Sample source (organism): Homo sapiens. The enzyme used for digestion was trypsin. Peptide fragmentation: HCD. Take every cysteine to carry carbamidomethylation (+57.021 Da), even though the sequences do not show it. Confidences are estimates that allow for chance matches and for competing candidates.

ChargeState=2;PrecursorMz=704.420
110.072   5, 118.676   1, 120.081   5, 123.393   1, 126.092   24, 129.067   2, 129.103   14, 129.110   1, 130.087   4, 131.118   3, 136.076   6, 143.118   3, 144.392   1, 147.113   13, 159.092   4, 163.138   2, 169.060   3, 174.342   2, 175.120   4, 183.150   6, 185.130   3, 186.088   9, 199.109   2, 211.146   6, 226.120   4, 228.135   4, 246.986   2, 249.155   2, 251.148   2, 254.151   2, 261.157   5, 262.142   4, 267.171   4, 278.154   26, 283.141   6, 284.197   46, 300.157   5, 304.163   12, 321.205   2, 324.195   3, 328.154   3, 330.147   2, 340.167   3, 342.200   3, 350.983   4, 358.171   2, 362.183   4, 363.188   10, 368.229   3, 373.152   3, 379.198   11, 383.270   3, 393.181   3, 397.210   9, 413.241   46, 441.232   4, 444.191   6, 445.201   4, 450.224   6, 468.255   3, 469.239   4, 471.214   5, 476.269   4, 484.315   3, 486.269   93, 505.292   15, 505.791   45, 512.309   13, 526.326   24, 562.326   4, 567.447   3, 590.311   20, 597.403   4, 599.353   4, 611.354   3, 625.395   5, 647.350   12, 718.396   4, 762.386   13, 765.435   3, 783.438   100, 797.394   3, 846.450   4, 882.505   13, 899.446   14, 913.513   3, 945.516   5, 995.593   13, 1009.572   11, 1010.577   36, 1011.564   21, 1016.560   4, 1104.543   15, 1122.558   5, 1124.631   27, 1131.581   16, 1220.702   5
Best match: [Acetyl]-LKELVPSIPQNK
Match probability: 0.98
Molecular formula: C64H110N16O19; Calculated mass: 1406.8133 Da; Explained intensity: 46%; Protein: DNA-binding protein inhibitor ID-2 (ID2, Q02363); Protein positions: 46-57; Organism: Homo sapiens; Measured neutral mass: 1406.825 Da; Stretches of unproven order: L1-K2, P6-S7, P9-Q10
Identified fragments:
| m/z | ion |
|---|---|
| 129.103 | y1-H2O |
| 130.087 | y1-NH3 |
| 147.113 | y1 |
| 183.150 | internal IP-CO |
| 211.146 | internal IP |
| 226.120 | internal PQ |
| 261.157 | y2 |
| 267.171 | b2-NH3 |
| 284.197 | b2 |
| 413.241 | b3 |
| 468.255 | y4-H2O |
| 469.239 | y4-NH3 |
| 486.269 | y4 |
| 526.326 | b4 |
| 597.403 | a5 |
| 599.353 | y5 |
| 625.395 | b5 |
| 765.435 | y7-H2O |
| 783.438 | y7 |
| 882.505 | y8 |
| 995.593 | y9 |
| 1124.631 | y10 |